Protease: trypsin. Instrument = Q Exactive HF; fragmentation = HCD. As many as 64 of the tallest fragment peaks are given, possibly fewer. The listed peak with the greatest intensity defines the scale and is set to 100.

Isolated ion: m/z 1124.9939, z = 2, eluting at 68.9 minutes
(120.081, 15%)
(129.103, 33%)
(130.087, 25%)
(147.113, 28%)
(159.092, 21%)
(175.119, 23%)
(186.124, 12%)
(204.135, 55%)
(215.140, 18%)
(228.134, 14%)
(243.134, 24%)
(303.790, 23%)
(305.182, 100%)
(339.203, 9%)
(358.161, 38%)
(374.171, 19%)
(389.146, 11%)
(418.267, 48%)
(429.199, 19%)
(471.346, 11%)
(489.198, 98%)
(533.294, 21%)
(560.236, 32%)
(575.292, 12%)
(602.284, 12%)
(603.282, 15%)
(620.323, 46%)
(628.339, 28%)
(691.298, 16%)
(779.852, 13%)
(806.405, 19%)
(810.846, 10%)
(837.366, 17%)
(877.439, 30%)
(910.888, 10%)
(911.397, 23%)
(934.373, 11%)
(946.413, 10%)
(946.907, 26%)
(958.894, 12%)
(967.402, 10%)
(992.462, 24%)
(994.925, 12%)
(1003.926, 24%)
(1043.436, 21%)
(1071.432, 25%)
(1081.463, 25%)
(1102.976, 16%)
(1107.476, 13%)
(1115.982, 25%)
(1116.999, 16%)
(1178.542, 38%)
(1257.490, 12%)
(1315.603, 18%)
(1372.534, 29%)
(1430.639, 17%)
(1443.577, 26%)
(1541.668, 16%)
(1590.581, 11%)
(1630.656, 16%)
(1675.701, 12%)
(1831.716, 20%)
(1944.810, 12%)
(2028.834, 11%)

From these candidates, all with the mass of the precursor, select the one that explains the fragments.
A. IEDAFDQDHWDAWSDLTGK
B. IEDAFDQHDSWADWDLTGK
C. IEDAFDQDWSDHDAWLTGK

Option A. b and y ions with a match: 27 for A, 19 for B and 18 for C.

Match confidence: 99%
Marked peaks: y(1) (147.113), y(2) (204.135), y(3) (305.182), y(4) (418.267), y(5) (533.294), y(6) (620.323), y(7) (806.405), y(8) (877.439), y(9) (992.462), y(10) (1178.542), y(11) (1315.603), y(12) (1430.639), y(13)²⁺ (779.852), y(14)²⁺ (837.366), y(15)²⁺ (910.888), y(16)²⁺ (946.413), y(17)²⁺ (1003.926), b(2) (243.134), b(3) (358.161), b(4) (429.199), b(6) (691.298), b(8) (934.373), b(9) (1071.432), b(11) (1372.534), b(12) (1443.577), b(15) (1831.716), b(16) (1944.810), y(1)-H2O (129.103), y(1)-NH3 (130.087), y(2)-H2O (186.124), y(13)-NH3 (1541.668), y(17)-H2O²⁺ (994.925), b(17)-NH3 (2028.834), b(18)-NH3²⁺ (1043.436), a(2) (215.140), precursor-H2O²⁺ (1115.982), int WSD (389.146), Imm-F (120.081), Imm-W (159.092)